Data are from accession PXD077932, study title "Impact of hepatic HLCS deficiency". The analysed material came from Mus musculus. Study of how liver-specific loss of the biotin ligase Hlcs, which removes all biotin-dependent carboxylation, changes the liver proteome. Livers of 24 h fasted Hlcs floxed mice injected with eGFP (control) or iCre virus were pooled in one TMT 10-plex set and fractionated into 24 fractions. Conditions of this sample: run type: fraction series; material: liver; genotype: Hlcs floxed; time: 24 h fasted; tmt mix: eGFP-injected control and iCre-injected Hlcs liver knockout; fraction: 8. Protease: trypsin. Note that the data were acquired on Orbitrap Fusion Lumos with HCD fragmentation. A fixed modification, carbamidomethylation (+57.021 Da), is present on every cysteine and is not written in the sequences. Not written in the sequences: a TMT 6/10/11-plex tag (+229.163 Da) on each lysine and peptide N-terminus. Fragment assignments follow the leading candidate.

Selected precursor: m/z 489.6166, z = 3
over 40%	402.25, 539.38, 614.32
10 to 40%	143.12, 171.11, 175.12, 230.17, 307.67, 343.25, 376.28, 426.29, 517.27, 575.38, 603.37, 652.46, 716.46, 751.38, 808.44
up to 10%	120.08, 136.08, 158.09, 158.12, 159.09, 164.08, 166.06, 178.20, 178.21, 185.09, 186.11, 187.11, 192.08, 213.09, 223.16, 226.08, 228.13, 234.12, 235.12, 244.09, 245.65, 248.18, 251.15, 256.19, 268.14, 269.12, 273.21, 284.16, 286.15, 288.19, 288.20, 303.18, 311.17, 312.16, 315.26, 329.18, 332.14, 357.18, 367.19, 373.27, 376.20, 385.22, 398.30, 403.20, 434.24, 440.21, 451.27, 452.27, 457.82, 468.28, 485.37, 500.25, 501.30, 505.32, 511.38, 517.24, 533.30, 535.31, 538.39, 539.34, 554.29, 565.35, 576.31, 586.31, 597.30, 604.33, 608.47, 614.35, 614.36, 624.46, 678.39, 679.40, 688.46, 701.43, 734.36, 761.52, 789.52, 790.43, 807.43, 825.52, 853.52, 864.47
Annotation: 175.12 (y1), 303.18 (y2), 402.25 (y3), 517.27 (y4), 614.32 (y5), 307.67 (y5++), 751.38 (y6), 376.20 (y6++), 864.47 (y7), 343.25 (b1), 603.37 (b3), 716.46 (b4), 853.52 (b5), 533.30 (b7++), 158.09 (y1-NH3), 286.15 (y2-NH3), 385.22 (y3-NH3), 500.25 (y4-NH3), 597.30 (y5-NH3), 734.36 (y6-NH3), 367.19 (y6-H2O++), 426.29 (b2-CH4SO), 539.38 (b3-CH4SO), 652.46 (b4-CH4SO), 789.52 (b5-CH4SO), 315.26 (a1), 575.38 (a3), 688.46 (a4), 825.52 (a5), 468.28 (parent-CH4SO+++), 185.09 (int PD-CO), 213.09 (int PD), 223.16 (int LH-CO), 228.13 (int VQ), 235.12 (int HP), 251.15 (int LH), 312.16 (int PDV), 440.21 (int PDVQ), 230.17 (tag ion)
Interpretation: LM[+15.9949]ILHPDVQR
Probability correct: 99%
Calculated mass: 1465.8278 Da
Precursor error: +0.1 ppm
Backbone bonds with an ion: 8 of 9
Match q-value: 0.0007
Peptide ends: one end was not made by the enzyme
Order not shown by the fragments: M2-I3